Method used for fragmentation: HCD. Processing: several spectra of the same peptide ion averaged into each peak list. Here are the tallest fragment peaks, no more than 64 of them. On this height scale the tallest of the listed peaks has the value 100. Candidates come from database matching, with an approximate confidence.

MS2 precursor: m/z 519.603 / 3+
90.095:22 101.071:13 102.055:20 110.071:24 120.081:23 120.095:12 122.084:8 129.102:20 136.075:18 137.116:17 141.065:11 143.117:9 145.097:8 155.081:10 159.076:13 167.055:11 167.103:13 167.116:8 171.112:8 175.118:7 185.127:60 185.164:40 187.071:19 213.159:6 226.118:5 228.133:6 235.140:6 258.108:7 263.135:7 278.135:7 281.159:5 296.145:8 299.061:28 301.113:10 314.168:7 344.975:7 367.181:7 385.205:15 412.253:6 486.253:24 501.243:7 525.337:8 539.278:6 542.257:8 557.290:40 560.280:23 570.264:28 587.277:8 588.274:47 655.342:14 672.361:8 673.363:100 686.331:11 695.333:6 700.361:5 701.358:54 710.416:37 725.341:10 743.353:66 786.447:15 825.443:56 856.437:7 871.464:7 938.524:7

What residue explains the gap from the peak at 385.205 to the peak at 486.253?
That is a gap of 101.048, so it matches threonine (T) (residue mass 101.048).

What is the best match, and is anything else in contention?
R[+10.0083]NYGSLIGEATAER[+10.0083]
Confidence: high

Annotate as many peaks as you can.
{"673.363": "a6", "743.353": "y7", "185.127": "y1", "701.358": "b6", "588.274": "b5", "557.290": "y5", "570.264": "b5-H2O", "486.253": "y4", "560.280": "a5", "102.055": "imm E", "136.075": "imm Y", "385.205": "y3", "686.331": "y6", "725.341": "y7-H2O", "167.116": "y1-H2O", "501.243": "b4", "314.168": "y2", "871.464": "b8", "856.437": "y8", "258.108": "int GEA", "539.278": "y5-H2O", "281.159": "b2"}

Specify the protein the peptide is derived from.
Cell shape-determining protein MreB (mreB, P0A9X4), residues 204 to 217.

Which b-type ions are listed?
b2, b4, b5, b6 and b8.